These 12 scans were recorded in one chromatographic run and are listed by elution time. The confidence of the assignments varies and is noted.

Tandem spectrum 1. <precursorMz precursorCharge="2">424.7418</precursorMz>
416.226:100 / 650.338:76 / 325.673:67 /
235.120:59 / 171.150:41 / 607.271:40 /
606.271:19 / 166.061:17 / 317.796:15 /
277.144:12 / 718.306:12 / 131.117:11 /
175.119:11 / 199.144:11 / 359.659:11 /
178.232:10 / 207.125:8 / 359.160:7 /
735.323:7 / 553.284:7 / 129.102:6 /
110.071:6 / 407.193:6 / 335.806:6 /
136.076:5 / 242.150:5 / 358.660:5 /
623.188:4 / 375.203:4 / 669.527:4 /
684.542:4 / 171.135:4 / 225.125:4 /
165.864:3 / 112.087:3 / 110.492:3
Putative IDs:
1. VVPHPGSR | strong
Marked peaks: immonium H = 110.071 | immonium R-17 = 112.087 | a2 = 171.150 | y1 = 175.119 | b2 = 199.144 | internal-PH-28 = 207.125 | internal-PH = 235.120 | y5^2 = 277.144 | y6^2 = 325.673 | y7^2 = 375.203 | y4 = 416.226 | y5 = 553.284 | y6 = 650.338

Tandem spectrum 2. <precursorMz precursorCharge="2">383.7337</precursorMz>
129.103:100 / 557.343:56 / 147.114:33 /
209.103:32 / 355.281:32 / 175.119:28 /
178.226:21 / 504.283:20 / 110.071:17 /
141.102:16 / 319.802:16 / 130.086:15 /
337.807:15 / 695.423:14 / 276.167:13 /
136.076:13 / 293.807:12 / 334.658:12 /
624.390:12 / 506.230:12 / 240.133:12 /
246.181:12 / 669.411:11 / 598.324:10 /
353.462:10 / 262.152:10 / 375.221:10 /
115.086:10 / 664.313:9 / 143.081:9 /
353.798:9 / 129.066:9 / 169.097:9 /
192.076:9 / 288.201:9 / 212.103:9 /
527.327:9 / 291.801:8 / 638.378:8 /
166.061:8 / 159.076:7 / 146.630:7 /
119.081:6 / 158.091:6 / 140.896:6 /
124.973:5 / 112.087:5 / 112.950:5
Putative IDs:
1. AAPPALAR | weak
Marked peaks: immonium R-17 = 112.087 | a2 = 115.086 | b2 = 143.081 | y1-17 = 158.091 | y1 = 175.119 | b3 = 240.133 | precursor-17^2 = 375.221 | y5 = 527.327 | y6 = 624.390 | y7 = 695.423

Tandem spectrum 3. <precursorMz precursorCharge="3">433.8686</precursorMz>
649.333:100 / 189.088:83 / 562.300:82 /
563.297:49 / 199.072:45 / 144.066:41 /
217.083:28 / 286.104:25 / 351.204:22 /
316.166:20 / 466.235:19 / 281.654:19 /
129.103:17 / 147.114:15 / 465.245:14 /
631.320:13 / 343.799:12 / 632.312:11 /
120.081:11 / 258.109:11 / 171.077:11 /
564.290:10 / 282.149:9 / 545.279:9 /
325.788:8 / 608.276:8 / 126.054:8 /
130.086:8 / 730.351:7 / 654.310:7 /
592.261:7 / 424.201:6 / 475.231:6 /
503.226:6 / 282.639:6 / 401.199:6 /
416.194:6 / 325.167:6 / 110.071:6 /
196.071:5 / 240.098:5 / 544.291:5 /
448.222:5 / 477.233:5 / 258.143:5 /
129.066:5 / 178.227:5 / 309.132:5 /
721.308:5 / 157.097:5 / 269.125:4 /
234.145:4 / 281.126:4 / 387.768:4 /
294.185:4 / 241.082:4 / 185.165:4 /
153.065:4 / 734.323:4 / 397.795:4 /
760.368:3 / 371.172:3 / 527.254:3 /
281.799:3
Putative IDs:
1. ISSEM[Oxidation]SSPNFGK | moderate
Marked peaks: immonium F = 120.081 | y1-18 = 129.103 | y1-17 = 130.086 | y1 = 147.114 | y5^2 = 281.654 | y6-18^2 = 316.166 | y6^2 = 325.167 | y3 = 351.204 | internal-PNFG = 416.194 | y4-17 = 448.222 | y4 = 465.245 | y5-17 = 545.279 | y5 = 562.300 | y6-18 = 631.320 | y6-17 = 632.312 | y6 = 649.333
Looks chimeric with: HGNPWEK (2+), giving b3 = 309.132 | b5 = 592.261 | b6 = 721.308 | y6 = 730.351

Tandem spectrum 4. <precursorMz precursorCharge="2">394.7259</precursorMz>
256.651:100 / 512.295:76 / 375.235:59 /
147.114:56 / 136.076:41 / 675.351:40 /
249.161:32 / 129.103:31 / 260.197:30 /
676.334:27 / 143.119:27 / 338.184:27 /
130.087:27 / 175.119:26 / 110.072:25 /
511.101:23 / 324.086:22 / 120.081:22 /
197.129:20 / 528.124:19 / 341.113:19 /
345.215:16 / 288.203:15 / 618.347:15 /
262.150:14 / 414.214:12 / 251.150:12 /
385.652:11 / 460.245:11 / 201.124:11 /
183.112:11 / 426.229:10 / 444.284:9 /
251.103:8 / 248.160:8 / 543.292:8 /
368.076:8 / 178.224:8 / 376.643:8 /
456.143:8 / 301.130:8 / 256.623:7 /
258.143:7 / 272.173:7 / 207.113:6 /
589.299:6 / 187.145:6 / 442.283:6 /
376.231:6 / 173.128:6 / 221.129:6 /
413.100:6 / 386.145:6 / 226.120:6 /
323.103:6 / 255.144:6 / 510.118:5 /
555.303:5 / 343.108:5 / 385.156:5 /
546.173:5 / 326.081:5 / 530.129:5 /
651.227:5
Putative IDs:
1. GLWGSLR | weak
Marked peaks: a2 = 143.119 | y1 = 175.119 | y2 = 288.203 | y3 = 375.235 | b4 = 414.214

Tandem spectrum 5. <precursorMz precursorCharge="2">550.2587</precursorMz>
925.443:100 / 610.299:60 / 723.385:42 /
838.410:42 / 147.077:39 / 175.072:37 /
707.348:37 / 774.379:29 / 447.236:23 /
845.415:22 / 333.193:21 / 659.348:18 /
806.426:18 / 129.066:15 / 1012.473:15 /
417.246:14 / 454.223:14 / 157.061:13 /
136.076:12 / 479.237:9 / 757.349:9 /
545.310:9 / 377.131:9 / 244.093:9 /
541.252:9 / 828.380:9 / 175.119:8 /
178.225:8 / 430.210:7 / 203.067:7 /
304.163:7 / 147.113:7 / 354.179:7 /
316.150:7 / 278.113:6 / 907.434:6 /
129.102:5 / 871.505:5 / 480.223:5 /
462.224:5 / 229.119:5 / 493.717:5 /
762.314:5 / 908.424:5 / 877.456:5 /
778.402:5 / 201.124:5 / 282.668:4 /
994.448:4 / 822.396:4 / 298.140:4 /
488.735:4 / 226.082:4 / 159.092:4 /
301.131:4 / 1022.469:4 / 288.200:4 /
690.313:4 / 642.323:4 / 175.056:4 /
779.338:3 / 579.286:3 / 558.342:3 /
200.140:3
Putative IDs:
1. SSDAPPPGSER | very weak
Marked peaks: a2 = 147.077 | b2-18 = 157.061 | b2 = 175.072 | y1 = 175.119 | y2 = 304.163 | y4-18 = 430.210 | y9-18^2 = 454.223 | precursor-18^2 = 541.252 | y6 = 642.323 | y9-18 = 907.434 | y9 = 925.443 | y10 = 1012.473
Looks chimeric with: NLHNLDVADNQLER (3+), giving y3 = 417.246 | b4 = 479.237 | y4 = 545.310 | y5 = 659.348 | b6 = 707.348 | y6 = 774.379 | y7 = 845.415 | b8 = 877.456

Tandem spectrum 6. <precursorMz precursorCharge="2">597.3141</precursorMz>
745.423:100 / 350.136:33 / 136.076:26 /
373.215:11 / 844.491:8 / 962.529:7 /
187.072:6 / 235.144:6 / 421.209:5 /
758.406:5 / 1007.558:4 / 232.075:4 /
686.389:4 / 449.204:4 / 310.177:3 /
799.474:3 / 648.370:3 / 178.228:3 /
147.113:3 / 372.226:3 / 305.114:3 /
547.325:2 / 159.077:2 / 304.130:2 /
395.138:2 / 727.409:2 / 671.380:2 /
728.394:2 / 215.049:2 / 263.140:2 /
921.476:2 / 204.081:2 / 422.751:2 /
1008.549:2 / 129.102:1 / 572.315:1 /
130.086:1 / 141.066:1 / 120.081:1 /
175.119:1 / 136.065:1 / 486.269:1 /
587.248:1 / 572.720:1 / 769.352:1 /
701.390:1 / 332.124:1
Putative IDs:
1. GEYVPTSLTAR | very strong
Marked peaks: immonium Y = 136.076 | a2 = 159.077 | y1 = 175.119 | b2 = 187.072 | internal-YV-28 = 235.144 | internal-YV = 263.140 | b3-18 = 332.124 | b3 = 350.136 | y7^2 = 373.215 | a4 = 421.209 | y8^2 = 422.751 | b4 = 449.204 | y5 = 547.325 | y6 = 648.370 | y7-18 = 727.409 | y7-17 = 728.394 | y7 = 745.423 | y8 = 844.491 | y9 = 1007.558

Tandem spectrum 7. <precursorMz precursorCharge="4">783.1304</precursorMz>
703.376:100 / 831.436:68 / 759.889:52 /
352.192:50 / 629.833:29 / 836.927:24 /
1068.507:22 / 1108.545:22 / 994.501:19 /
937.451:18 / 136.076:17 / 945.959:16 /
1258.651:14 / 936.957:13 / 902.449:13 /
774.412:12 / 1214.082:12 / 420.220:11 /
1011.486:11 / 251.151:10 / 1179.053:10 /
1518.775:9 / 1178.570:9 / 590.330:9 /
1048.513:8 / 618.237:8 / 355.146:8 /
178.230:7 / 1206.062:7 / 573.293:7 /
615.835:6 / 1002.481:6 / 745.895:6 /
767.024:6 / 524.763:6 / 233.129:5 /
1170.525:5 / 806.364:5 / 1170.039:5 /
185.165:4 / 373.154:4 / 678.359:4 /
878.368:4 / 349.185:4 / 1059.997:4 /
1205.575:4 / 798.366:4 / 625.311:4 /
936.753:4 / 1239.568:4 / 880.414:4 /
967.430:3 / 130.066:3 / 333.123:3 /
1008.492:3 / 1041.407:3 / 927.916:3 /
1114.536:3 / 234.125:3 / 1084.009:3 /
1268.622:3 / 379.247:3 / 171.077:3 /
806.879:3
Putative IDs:
1. IHKPHFC[Carbamidomethyl]QPLPYPGMSMNYGAP[Oxidation]GLASSR | very strong
Marked peaks: immonium Y = 136.076 | internal-P[Oxidation]G = 171.077 | b2 = 251.151 | internal-SMN = 333.123 | y3 = 349.185 | y7^2 = 352.192 | internal-PGMS = 373.154 | b3 = 379.247 | y4 = 420.220 | b8^2 = 524.763 | b9^2 = 573.293 | y6 = 590.330 | internal-PGMSMN = 618.237 | b10^2 = 629.833 | b11^2 = 678.359 | y7 = 703.376 | b12^2 = 759.889 | b19^3 = 767.024 | y8 = 774.412 | y16^2 = 806.364 | y9 = 831.436 | b14^2 = 836.927 | b15^2 = 902.449 | y18-17^2 = 927.916 | b16-18^2 = 936.957 | b16-17^2 = 937.451 | b16^2 = 945.959 | y10 = 994.501 | b17-18^2 = 1002.481 | b17^2 = 1011.486 | b8 = 1048.513 | b18-17^2 = 1059.997 | b18^2 = 1068.507 | y11 = 1108.545 | b20-17^2 = 1170.039 | b10 = 1258.651 | b12 = 1518.775

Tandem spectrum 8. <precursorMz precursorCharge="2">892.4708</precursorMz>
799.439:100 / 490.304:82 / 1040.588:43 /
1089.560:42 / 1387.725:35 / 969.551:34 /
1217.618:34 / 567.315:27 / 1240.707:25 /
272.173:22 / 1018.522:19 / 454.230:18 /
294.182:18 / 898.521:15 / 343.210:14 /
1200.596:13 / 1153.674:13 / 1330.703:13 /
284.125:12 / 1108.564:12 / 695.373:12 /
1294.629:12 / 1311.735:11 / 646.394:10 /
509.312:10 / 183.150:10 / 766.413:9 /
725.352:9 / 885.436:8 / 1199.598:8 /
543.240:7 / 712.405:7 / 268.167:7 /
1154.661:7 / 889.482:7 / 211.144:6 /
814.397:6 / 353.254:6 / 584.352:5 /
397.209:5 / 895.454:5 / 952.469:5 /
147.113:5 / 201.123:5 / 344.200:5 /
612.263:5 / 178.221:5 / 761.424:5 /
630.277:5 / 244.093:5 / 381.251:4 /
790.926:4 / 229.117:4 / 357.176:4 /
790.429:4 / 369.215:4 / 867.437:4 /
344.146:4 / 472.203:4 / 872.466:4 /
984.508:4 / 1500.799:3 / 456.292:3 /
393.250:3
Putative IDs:
1. ADPLGLQAEQDGVPVFK | very strong
Marked peaks: y1 = 147.113 | internal-PL-28 = 183.150 | internal-PL = 211.144 | internal-QD = 244.093 | internal-PLG = 268.167 | b3 = 284.125 | y2 = 294.182 | internal-PVF = 344.200 | a4 = 369.215 | internal-PLGL = 381.251 | y3 = 393.250 | b4 = 397.209 | b5 = 454.230 | y4 = 490.304 | internal-PLGLQ = 509.312 | b6 = 567.315 | y6 = 646.394 | b7 = 695.373 | y7 = 761.424 | b8 = 766.413 | y15-18^2 = 790.429 | y15-17^2 = 790.926 | y15^2 = 799.439 | y8 = 889.482 | b9 = 895.454 | y9 = 1018.522 | y10 = 1089.560 | y11-18 = 1199.598 | y11-17 = 1200.596 | y11 = 1217.618 | b13 = 1294.629 | y12 = 1330.703 | y13 = 1387.725 | y14 = 1500.799
Looks chimeric with: DLDQASLAAVSQQLAPR (2+), giving b2 = 229.117 | y2 = 272.173 | y3 = 343.210 | b3 = 344.146 | y4 = 456.292 | b4 = 472.203 | b5 = 543.240 | y5 = 584.352 | b6 = 630.277 | b8 = 814.397 | b9 = 885.436 | y9 = 969.551 | b10 = 984.508 | y10 = 1040.588 | y11 = 1153.674 | y12 = 1240.707 | y13 = 1311.735

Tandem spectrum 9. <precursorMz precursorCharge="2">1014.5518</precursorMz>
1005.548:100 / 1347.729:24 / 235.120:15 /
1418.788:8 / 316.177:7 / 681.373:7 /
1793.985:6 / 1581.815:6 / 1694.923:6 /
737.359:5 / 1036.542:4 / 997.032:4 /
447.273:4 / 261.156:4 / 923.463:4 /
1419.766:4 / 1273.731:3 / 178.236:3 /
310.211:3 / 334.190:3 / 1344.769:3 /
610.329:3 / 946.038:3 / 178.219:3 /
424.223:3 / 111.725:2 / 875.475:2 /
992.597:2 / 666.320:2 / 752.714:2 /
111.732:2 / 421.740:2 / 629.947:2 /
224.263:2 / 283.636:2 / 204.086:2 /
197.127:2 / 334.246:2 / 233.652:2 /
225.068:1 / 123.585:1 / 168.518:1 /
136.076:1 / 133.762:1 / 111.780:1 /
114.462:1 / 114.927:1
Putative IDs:
1. HPVLYAPTILSVANQYNK | very strong
Marked peaks: immonium Y = 136.076 | internal-PV = 197.127 | b2 = 235.120 | y2 = 261.156 | internal-PVL = 310.211 | b3-18 = 316.177 | b3 = 334.190 | y3 = 424.223 | b4 = 447.273 | b5 = 610.329 | y5 = 666.320 | b6 = 681.373 | y6 = 737.359 | b16-18^2 = 875.475 | y8 = 923.463 | y17^2 = 946.038 | precursor-18^2 = 1005.548 | y9 = 1036.542 | b12-18 = 1273.731 | b13-18 = 1344.769 | y12 = 1347.729 | y13 = 1418.788 | y14 = 1581.815 | y15 = 1694.923 | y16 = 1793.985

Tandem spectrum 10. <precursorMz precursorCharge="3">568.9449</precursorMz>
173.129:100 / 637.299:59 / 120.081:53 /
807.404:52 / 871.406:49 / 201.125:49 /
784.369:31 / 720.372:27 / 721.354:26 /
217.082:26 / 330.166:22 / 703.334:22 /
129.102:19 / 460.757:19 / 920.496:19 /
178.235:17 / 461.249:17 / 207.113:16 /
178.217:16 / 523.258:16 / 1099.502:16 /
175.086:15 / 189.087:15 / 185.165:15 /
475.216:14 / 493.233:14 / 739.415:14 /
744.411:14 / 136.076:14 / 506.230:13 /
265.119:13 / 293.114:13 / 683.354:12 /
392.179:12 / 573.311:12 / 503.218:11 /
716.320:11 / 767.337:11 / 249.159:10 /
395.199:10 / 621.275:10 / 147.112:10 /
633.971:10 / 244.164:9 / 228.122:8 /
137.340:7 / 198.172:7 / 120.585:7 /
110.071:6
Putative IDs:
1. SLEYLDLSFNQM[Oxidation]TK | very strong
Marked peaks: immonium F = 120.081 | y1-18 = 129.102 | immonium Y = 136.076 | y1 = 147.112 | a2 = 173.129 | b2 = 201.125 | internal-EY-28 = 265.119 | internal-EY = 293.114 | b3 = 330.166 | y3 = 395.199 | b4-18 = 475.216 | b4 = 493.233 | y4-17 = 506.230 | y4 = 523.258 | y5 = 637.299 | b6-18 = 703.334 | y6-64 = 720.372 | b6 = 721.354 | y6-17 = 767.337 | y6 = 784.369 | y7-64 = 807.404 | y7 = 871.406 | y9 = 1099.502

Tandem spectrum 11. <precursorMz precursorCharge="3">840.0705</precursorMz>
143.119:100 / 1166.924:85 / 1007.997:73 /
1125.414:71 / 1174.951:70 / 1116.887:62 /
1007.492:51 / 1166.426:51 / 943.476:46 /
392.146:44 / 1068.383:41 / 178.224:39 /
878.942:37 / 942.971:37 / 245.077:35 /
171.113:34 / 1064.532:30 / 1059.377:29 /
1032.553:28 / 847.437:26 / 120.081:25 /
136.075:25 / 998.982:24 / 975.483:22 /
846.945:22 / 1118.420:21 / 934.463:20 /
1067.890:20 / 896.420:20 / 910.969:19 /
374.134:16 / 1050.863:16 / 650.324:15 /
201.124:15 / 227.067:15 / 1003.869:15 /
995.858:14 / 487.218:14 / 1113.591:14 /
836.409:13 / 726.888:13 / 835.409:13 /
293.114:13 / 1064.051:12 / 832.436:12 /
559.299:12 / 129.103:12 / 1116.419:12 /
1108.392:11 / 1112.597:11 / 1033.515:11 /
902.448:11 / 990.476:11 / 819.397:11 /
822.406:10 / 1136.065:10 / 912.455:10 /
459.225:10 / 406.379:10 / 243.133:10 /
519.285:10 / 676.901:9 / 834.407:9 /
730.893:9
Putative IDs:
1. EDFLEQSEQLFGAKPM[Oxidation]SLTGM[Oxidation]K | strong
Marked peaks: immonium F = 120.081 | y1-18 = 129.103 | b2-18 = 227.067 | b2 = 245.077 | b3-18 = 374.134 | b3 = 392.146 | b4-18 = 487.218 | y12^2 = 650.324 | precursor-17^3 = 834.407 | y15^2 = 835.409 | y16^2 = 878.942 | y8 = 896.420 | y17-64^2 = 910.969 | y17-17^2 = 934.463 | y17^2 = 942.971 | y17^2 M+1 = 943.476 | y18-64^2 = 975.483 | y18-17^2 = 998.982 | y18^2 = 1007.492 | y18^2 M+1 = 1007.997

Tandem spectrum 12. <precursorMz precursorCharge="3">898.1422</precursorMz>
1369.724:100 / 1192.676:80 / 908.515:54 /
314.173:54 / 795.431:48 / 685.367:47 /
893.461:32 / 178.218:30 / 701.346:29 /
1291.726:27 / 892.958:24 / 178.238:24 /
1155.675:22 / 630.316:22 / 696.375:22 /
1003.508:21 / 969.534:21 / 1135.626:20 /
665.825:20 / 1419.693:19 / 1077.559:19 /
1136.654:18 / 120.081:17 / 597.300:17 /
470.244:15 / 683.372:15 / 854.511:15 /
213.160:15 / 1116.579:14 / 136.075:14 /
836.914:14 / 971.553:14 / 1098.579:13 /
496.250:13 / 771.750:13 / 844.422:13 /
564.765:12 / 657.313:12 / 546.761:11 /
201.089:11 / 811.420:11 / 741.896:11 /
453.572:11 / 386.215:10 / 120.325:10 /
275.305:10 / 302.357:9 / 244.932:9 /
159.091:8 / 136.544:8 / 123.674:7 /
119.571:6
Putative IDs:
1. GSGDRPAVDGSFLAAVGNLIVVTASYR | strong
Marked peaks: immonium F = 120.081 | immonium Y = 136.075 | y4 = 496.250 | b12-18^2 = 564.765 | y5 = 597.300 | b13^2 = 630.316 | b14-17^2 = 657.313 | b14^2 = 665.825 | y6 = 696.375 | b15^2 = 701.346 | y7 = 795.431 | b19^2 = 892.958 | b19^2 M+1 = 893.461 | y8 = 908.515 | y10 = 1135.626 | y11 = 1192.676 | y12 = 1291.726

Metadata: Peptides were produced with trypsin as the protease. Instrument used: Orbitrap Fusion Lumos. Fragmentation used: HCD.